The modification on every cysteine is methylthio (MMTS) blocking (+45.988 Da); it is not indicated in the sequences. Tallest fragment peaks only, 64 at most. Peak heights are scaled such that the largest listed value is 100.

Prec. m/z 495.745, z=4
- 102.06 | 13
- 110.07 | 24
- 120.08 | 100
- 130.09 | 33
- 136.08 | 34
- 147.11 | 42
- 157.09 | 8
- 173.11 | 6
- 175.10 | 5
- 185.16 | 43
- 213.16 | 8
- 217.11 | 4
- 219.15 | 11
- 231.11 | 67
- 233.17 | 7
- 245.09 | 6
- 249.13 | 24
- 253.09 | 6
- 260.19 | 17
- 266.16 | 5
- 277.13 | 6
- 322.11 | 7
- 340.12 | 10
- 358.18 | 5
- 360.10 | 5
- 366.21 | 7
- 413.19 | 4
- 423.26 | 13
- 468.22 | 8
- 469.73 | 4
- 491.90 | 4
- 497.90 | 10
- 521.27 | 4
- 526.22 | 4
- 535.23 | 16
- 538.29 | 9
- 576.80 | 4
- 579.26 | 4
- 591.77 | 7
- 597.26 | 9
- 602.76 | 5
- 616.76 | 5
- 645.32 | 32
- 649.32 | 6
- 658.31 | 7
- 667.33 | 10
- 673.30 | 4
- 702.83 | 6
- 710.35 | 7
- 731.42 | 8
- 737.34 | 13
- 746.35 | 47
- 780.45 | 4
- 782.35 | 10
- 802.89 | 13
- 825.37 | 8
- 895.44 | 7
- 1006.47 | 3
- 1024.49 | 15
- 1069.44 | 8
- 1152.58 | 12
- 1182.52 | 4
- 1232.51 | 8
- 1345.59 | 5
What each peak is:
* 147.11 = y1
* 260.19 = y2
* 423.26 = y3
* 538.29 = y4
* 667.33 = y5
* 782.35 = y6
* 895.44 = y7
* 1024.49 = y8
* 1152.58 = y9
* 576.80 = y9++
* 645.32 = y10++
* 702.83 = y11++
* 746.35 = y12++
* 497.90 = y12+++
* 802.89 = y13++
* 130.09 = y1-NH3
* 649.32 = y5-H2O
* 1006.47 = y8-H2O
* 737.34 = y12-H2O++
* 358.18 = b3-H2O
* 469.73 = b8-H2O++
* 102.06 = a1
* 213.16 = internal VI
* 253.09 = internal DH
* 266.16 = internal HK
* 322.11 = internal SDH-H2O
* 340.12 = internal SDH
* 360.10 = internal DED
* 468.22 = internal SDHK
* 110.07 = immonium H
* 120.08 = immonium F
* 136.08 = immonium Y
Peptide matches: {"EFVISDHKELDEDYIK": "confident, 99%"}
PTMs: none | Elemental formula: C89H134N20O31 | Explained intensity: 63% | Backbone bonds with an ion: 13 of 15 | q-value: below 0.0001 | Protein match: Coactosin-like protein (COTL1, C7G537) | Neutral mass: 1978.951 Da

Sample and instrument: The sample material stems from Gallus gallus. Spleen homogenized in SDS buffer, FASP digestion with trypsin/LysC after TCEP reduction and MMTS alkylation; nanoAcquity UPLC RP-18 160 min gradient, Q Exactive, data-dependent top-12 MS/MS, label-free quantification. Conditions of this sample: strain: specific-pathogen-free White Leghorn; material: spleen; time: 4 days post-infection. Protease used: trypsin. Acquisition instrument: Q Exactive.